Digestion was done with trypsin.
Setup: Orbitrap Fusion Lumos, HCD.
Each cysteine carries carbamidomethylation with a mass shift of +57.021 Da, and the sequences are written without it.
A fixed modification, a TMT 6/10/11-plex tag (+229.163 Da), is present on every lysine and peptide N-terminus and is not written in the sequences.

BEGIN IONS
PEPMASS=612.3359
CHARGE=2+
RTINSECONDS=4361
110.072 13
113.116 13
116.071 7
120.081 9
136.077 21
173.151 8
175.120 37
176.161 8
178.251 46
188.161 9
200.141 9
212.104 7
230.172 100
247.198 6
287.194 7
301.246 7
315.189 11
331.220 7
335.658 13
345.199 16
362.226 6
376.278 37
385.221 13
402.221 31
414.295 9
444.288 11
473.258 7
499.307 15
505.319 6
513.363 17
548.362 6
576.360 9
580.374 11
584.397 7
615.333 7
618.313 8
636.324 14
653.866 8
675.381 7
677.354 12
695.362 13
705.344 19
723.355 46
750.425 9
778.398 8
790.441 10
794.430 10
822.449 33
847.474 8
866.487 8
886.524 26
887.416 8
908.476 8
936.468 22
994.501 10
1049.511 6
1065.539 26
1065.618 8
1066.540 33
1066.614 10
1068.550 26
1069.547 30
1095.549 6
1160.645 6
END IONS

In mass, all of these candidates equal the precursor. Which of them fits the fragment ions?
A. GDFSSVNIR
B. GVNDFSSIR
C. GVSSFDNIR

Option A, GDFSSVNIR.

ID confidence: very strong
Fragment annotation: {"y(1)": 175.120, "y(6)": 675.381, "y(7)": 822.449, "b(1)": 287.194, "b(2)": 402.221, "b(4)": 636.324, "b(5)": 723.355, "b(7)": 936.468, "y(3)-NH3": 385.221, "b(4)-H2O": 618.313, "b(5)-H2O": 705.344, "a(5)": 695.362, "a(7)": 908.476, "imm. F": 120.081, "intact tag": 230.172}